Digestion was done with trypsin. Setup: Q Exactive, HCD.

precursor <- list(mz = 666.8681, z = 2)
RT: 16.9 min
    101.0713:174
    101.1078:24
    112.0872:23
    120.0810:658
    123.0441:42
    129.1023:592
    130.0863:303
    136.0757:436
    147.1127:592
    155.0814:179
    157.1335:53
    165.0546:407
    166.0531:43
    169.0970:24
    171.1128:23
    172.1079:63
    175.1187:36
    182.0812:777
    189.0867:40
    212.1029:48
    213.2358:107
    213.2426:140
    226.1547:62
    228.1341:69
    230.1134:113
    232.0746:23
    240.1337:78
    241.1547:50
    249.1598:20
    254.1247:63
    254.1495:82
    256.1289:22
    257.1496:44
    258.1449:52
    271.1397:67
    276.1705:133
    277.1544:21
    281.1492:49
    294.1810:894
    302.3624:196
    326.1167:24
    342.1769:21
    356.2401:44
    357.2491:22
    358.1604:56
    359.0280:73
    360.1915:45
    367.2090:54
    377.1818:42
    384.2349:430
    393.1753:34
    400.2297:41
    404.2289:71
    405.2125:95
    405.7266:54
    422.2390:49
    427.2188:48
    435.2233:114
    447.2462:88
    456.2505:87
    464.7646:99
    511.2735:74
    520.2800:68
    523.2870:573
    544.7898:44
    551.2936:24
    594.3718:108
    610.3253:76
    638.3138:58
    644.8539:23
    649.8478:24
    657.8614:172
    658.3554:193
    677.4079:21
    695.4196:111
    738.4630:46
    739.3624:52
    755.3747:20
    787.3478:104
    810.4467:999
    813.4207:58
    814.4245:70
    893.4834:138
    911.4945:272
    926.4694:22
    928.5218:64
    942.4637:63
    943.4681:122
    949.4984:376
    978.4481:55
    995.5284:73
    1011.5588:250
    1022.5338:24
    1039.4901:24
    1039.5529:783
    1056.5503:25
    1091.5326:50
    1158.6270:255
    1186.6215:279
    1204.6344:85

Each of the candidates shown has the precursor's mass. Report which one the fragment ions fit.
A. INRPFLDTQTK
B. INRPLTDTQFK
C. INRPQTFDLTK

B

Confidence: 99%
Interpreted peaks: 101.0713 -> immonium Q; 101.1078 -> immonium K; 112.0872 -> immonium R-NH3; 120.0810 -> immonium F; 129.1023 -> y1-H2O; 130.0863 -> y1-NH3; 147.1127 -> y1; 212.1029 -> TQ-H2O internal; 228.1341 -> b2; 230.1134 -> TQ internal; 276.1705 -> y2-H2O; 277.1544 -> y2-NH3; 294.1810 -> y2; 356.2401 -> a3; 367.2090 -> b3-NH3; 377.1818 -> TQF internal; 384.2349 -> b3; 404.2289 -> y3-H2O; 405.2125 -> y3-NH3; 405.7266 -> b7(2+); 422.2390 -> y3; 427.2188 -> PLTD internal; 447.2462 -> b8-H2O(2+); 456.2505 -> b8(2+); 511.2735 -> b9-H2O(2+); 520.2800 -> b9(2+); 523.2870 -> y4; 544.7898 -> y9-NH3(2+); 594.3718 -> b5; 610.3253 -> y10(2+); 638.3138 -> y5; 657.8614 -> p-H2O(2+); 658.3554 -> p-NH3(2+); 677.4079 -> b6-H2O; 695.4196 -> b6; 739.3624 -> y6; 810.4467 -> b7; 893.4834 -> b8-H2O; 911.4945 -> b8; 949.4984 -> y8; 1011.5588 -> a9; 1022.5338 -> b9-NH3; 1039.5529 -> b9; 1158.6270 -> a10; 1186.6215 -> b10